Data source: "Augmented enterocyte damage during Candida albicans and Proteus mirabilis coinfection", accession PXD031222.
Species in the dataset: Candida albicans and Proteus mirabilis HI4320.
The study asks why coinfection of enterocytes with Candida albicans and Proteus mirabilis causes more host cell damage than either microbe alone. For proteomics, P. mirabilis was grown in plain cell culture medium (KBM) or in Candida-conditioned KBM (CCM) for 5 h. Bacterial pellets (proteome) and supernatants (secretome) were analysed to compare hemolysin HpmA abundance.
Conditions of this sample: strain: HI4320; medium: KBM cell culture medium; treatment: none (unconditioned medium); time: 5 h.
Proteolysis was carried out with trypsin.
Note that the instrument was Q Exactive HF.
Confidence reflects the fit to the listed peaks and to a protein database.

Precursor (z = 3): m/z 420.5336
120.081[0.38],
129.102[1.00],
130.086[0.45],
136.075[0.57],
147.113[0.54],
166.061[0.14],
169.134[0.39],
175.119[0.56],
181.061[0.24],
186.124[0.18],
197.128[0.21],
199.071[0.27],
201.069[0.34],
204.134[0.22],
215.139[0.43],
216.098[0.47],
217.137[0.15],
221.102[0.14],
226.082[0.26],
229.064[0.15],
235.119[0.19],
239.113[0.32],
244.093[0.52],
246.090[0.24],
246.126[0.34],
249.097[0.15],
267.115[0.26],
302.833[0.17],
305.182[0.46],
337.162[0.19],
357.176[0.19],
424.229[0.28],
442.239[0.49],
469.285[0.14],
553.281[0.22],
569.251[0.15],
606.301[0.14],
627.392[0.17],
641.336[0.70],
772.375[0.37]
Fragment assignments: 129.10 [y(1)-H2O]; 641.34 [y(6)]; 147.11 [y(1)]; 442.24 [y(4)]; 305.18 [y(3)]; 130.09 [y(1)-NH3]; 772.38 [y(7)]; 424.23 [y(4)-H2O]; 246.09 [b(2)]; 204.13 [y(2)]; 357.18 [NEL internal]; 337.16 [AQH internal]; 186.12 [y(2)-H2O]; 229.06 [b(2)-NH3]
Proposed sequence: MNELMAQHTGK
Confidence: 99%
Could also be: none close
Mods: none
Calculated mass: 1258.5798 Da
Error: -0.7 ppm
Intensity explained: 43%
Bonds covered: 7 of 10
Taxon: Proteus mirabilis
Neutral mass: 1258.579 Da
Stretches of unproven order: M1-N2, E3-L4, A6-Q7